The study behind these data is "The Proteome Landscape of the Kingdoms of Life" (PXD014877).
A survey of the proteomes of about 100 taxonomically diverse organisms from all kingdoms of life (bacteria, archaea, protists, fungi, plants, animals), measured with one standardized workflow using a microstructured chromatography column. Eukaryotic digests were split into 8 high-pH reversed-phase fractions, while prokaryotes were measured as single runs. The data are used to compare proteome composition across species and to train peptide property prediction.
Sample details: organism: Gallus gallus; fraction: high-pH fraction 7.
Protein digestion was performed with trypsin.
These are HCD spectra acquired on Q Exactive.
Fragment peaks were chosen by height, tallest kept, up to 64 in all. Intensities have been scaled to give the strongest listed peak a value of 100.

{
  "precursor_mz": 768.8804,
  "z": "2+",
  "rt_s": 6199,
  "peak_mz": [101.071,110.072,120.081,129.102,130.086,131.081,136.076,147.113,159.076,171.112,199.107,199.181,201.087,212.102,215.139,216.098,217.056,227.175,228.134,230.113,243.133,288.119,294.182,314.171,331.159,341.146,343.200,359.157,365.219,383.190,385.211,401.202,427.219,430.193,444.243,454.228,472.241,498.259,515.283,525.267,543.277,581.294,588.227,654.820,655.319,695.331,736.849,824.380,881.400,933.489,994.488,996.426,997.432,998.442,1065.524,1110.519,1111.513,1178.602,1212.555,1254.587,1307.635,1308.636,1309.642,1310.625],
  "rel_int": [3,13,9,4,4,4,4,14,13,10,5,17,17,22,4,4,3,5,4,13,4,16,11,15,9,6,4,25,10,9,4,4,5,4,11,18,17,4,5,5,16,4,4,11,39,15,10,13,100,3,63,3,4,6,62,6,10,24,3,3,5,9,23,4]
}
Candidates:
#1 ASAELALGENSEAFK, very high, 99%
Modified residues: none
Chemical formula: C66H105N17O25
Calculated monoisotopic mass: 1535.7468 Da
Error: -0.3 ppm
Cleavages seen: 12 of 14
From protein: Aspartate aminotransferase, mitochondrial (GOT2, P00508)
Location: 101-115
Species: Gallus gallus
Residues the ladder does not order: A1-S2, S11-E12
Ion assignments:
147.113 → y1
294.182 → y2
365.219 → y3
581.294 → y5
695.331 → y6
824.380 → y7
881.400 → y8
994.488 → y9
1065.524 → y10
1178.602 → y11
159.076 → b2
230.113 → b3
359.157 → b4
472.241 → b5
543.277 → b6
129.102 → y1-H2O
130.086 → y1-NH3
212.102 → b3-H2O
341.146 → b4-H2O
454.228 → b5-H2O
525.267 → b6-H2O
131.081 → a2
331.159 → a4
444.243 → a5
515.283 → a6
171.112 → internal LG
201.087 → internal AE
215.139 → internal EL-CO
243.133 → internal EL
288.119 → internal SAE
314.171 → internal AEL
385.211 → internal AELA
401.202 → internal SAEL
120.081 → immonium F